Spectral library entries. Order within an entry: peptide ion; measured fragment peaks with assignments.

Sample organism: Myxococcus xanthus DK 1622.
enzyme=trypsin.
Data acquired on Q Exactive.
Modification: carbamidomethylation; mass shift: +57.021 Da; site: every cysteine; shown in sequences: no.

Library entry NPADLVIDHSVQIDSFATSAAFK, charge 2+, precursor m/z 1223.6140
175.120 252
212.105 130 b2
228.135 134 internal VQ
228.296 143
263.141 163
284.125 128 internal PAD
294.182 588 y2
315.166 142 internal SVQ
352.187 160
365.219 443 y3
366.482 169
398.166 821 b4
436.259 194 y4
483.257 204 a5
494.227 137 b5-NH3
511.251 999 b5
523.288 406 y5
593.294 179 b6-NH3
610.317 785 b6
624.335 440 y6
695.374 262 y7
706.377 158 b7-NH3
759.873 204
838.430 244 b8
919.446 169
929.471 639 y9
975.491 207 b9
1044.507 195 y10
1062.515 165 b10
1157.573 244 y11
1206.608 164
1214.620 501 precursor-H2O++
1215.103 424 precursor-NH3++
1286.644 186
1289.656 202 b12
1402.734 215 b13
1471.739 456 y14
1472.760 210
1608.810 673 y15
1723.821 471 y16
1836.903 700 y17
1936.989 252
Confidence: confident

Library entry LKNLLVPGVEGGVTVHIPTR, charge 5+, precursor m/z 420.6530
147.113 62
155.082 451 internal PG
157.098 38 internal GV
169.061 38
172.108 39
173.129 226 internal VT-CO
175.119 251 y1
183.149 69
197.165 37
200.139 91 internal NL-CO
201.123 109 internal VT
207.113 151
218.150 111
223.108 73
223.155 133 internal HI-CO
226.155 142 b4-H2O++
228.134 40 internal NL
235.108 79
237.135 37 internal VH
242.187 33 b2
251.150 130 internal HI
254.150 169 internal VPG
255.194 121
277.705 113
297.155 148
304.728 42
312.185 341 y5++
315.166 97 internal GGVT
327.240 41
338.182 149 internal TVH
341.217 129 internal NLL
355.204 37 y3-H2O
356.192 63 y3-NH3
356.231 42 b3
361.721 40 y6++
373.219 999 y3
383.192 75 internal PGVE
384.225 86
395.267 32
412.245 281 y7++
424.292 31
426.200 31
461.774 35 y8++
469.314 167 b4
473.596 81 y14+++
486.304 429 y4
490.287 74 y9++
497.238 31 internal PGVEGG
497.310 86
518.800 198 y10++
568.382 84
574.315 99 y11-H2O++
582.398 223 b5
583.318 92 y11++
606.339 37 y5-NH3
623.365 659 y5
630.278 41
661.363 37 y13++
662.329 35
681.466 187 b6
722.437 153 y6
823.480 192 y7
835.544 124 b8
1036.588 71 y10
Confidence: confident